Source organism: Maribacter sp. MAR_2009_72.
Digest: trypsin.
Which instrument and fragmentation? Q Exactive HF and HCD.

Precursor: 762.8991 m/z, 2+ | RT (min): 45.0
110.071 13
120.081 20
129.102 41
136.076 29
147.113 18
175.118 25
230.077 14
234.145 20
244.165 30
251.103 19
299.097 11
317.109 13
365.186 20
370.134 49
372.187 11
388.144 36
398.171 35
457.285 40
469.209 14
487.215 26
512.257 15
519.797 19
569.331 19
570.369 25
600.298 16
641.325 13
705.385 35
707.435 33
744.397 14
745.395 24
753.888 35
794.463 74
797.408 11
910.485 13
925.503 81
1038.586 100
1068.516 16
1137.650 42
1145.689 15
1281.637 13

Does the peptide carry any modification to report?
No, none to report.

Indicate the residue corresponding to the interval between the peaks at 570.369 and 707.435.
It works out to 137.066, which fits histidine (H) (residue mass 137.059).

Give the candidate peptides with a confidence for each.
DGGSAVLMSHLGRPK (prob. 99%)

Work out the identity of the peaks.
147.113 [y1 +K]; 244.165 [y2 +P]; 457.285 [y4 +GR]; 570.369 [y5 +L]; 707.435 [y6 +H]; 794.463 [y7 +S]; 925.503 [y8 +M]; 1038.586 [y9 +L]; 519.797 [y9++]; 1137.650 [y10 +V]; 569.331 [y10++]; 705.385 [y14++]; 230.077 [b3 +DGG]; 317.109 [b4 +S]; 388.144 [b5 +A]; 487.215 [b6 +V]; 600.298 [b7 +L]; 1068.516 [b11]; 1281.637 [b13 +GR]; 641.325 [b13++]; 129.102 [y1-H2O]; 299.097 [b4-H2O]; 370.134 [b5-H2O]; 753.888 [precursor-H2O++]; 110.071 [immonium H]